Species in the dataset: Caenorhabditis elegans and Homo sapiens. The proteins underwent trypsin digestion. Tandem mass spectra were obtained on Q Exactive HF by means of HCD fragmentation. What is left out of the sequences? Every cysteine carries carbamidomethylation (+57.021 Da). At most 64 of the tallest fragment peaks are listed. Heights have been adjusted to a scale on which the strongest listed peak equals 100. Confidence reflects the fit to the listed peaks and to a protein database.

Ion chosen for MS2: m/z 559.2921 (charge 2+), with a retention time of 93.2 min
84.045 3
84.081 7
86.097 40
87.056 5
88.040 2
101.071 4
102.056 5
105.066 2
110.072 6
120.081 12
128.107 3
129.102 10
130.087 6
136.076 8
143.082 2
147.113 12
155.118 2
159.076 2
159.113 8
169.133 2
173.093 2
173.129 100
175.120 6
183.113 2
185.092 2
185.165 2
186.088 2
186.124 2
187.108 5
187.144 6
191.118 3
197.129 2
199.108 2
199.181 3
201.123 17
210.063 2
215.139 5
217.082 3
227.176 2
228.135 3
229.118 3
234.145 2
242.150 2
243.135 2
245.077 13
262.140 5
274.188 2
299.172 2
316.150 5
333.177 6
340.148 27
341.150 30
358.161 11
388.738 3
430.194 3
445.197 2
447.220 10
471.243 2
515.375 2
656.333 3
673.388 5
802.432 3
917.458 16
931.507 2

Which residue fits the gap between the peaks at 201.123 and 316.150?
Peak-to-peak difference 115.027; matches aspartate (D), residue mass 115.027.

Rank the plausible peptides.
SIDELLNADK [0.99]

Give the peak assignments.
173.129: a2
86.097: imm. L/I
340.148: internal IDE-H2O
201.123: b2
917.458: y8
245.077: internal DE
147.113: y1
358.161: internal IDE
447.220: y4
129.102: y1-H2O
84.081: imm. K-NH3
333.177: y3
130.087: y1-NH3
215.139: internal EL-CO
673.388: y6
316.150: b3
87.056: imm. N
102.056: imm. E
262.140: y2
84.045: imm. E-H2O
430.194: y4-NH3
802.432: y7
217.082: internal DE-CO
228.135: internal LN
199.181: internal LL-CO
229.118: internal ID
186.088: internal NA
243.135: internal EL
299.172: internal LNA
88.040: imm. D
227.176: internal LL
471.243: internal IDEL
183.113: b2-H2O
445.197: b4

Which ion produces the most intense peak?
At m/z 173.129 the ion is a2, which denotes the first 2 residues (SI), charge 1+, minus CO.

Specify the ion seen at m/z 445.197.
Ion: b4. m/z: 445.197. Corresponds to the first 4 residues (SIDE), charge 1+.